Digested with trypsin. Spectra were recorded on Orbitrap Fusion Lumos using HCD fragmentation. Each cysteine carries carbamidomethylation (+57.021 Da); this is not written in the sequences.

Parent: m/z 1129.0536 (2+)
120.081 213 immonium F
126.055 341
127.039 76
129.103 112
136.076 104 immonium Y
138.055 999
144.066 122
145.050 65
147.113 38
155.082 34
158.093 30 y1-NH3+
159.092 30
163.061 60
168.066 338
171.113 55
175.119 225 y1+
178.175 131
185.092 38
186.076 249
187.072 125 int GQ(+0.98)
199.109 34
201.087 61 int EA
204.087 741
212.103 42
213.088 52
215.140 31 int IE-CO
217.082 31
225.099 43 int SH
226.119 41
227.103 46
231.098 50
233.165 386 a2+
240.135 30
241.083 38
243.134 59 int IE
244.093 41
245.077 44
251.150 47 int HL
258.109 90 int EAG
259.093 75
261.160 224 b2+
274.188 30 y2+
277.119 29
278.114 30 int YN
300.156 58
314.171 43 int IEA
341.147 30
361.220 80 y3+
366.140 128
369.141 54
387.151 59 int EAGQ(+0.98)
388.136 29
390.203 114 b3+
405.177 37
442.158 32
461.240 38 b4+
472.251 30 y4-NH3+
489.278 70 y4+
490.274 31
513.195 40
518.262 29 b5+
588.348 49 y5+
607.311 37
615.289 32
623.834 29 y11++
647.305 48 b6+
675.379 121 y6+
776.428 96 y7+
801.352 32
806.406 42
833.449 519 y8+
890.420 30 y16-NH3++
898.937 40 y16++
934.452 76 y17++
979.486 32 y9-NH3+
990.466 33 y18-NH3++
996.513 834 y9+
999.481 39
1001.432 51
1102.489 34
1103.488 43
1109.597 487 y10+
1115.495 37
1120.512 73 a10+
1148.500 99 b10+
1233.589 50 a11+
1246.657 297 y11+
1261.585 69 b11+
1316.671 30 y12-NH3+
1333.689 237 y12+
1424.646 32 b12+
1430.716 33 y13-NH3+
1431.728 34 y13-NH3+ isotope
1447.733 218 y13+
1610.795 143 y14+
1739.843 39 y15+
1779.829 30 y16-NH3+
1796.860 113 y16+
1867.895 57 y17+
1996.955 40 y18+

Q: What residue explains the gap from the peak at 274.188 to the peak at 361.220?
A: The gap is 87.032, which matches serine (S), residue mass 87.032.

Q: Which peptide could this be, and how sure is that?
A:
- FIEAGQ(+0.98)YNSHLYGTSVQSVR - 99%

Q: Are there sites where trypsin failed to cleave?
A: No missed cleavages.

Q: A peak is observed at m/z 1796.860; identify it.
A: m/z 1796.860 is labelled y16+, which refers to the last 16 residues (GQYNSHLYGTSVQSVR), charge 1+.